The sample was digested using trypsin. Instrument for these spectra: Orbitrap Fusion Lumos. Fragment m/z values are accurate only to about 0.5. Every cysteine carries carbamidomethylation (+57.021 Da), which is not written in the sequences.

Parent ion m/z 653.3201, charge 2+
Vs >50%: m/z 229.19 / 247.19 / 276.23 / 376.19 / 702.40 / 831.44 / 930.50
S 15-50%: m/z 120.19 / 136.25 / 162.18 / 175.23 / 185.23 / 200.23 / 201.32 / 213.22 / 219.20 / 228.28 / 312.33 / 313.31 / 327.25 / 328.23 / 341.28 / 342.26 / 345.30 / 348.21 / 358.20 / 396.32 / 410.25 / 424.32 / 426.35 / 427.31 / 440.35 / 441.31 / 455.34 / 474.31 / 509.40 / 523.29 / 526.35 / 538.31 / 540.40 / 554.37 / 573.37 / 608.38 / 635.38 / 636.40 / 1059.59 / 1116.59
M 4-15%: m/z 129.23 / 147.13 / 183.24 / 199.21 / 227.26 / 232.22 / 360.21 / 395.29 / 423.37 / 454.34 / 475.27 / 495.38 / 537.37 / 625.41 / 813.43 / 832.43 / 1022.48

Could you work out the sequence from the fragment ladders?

From precursor m/z 653.3201 and charge 2+, the neutral mass comes to 1304.626 Da.

y ladder, read from the C-terminal end, beginning with water plus a proton (19.018):
y1 175.23: +156.21 = R
y2 232.22: +56.99 = G
y3 345.30: +113.08 = L/I
y4 474.31: +129.01 = E
y5 573.37: +99.06 = V
y6 702.40: +129.03 = E
y7 831.44: +129.04 = E
y8 930.50: +99.06 = V
y9 1059.59: +129.09 = E
y10 1116.59: +57.00 = G
From the end of the y ladder to the whole peptide (MH+): 189.04 = a gap that this step does not resolve

The b-ion series, read from the N-terminus, with a start of 1.007 (one proton):
b2 247.19: +246.18 = tentatively D + M, or F + V, or M(+15.99) + V, order unknown
b3 376.19: +129.00 = E
b4 475.27: +99.08 = V

These steps get as far as [gap 189.04]GEVEEVELGR, leaving the gaps open. Mass does not tell L from I, so L stands for either.

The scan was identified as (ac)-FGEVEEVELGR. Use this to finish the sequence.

- (ac)-F: calculated 189.079, observed 189.04
Total: 1304.625 Da calculated, 1304.626 Da from the precursor.

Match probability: 0.85
Peak assignments:
| m/z | ion |
|---|---|
| 175.23 | y1 |
| 232.22 | y2 |
| 345.30 | y3 |
| 474.31 | y4 |
| 573.37 | y5 |
| 702.40 | y6 |
| 831.44 | y7 |
| 930.50 | y8 |
| 1059.59 | y9 |
| 1116.59 | y10 |
| 247.19 | b2 |
| 376.19 | b3 |
| 475.27 | b4 |
| 327.25 | y3-H2O |
| 328.23 | y3-NH3 |
| 813.43 | y7-H2O |
| 229.19 | b2-H2O |
| 358.20 | b3-H2O |
| 162.18 | a1 |
| 219.20 | a2 |
| 348.21 | a3 |
| 120.19 | Imm-F |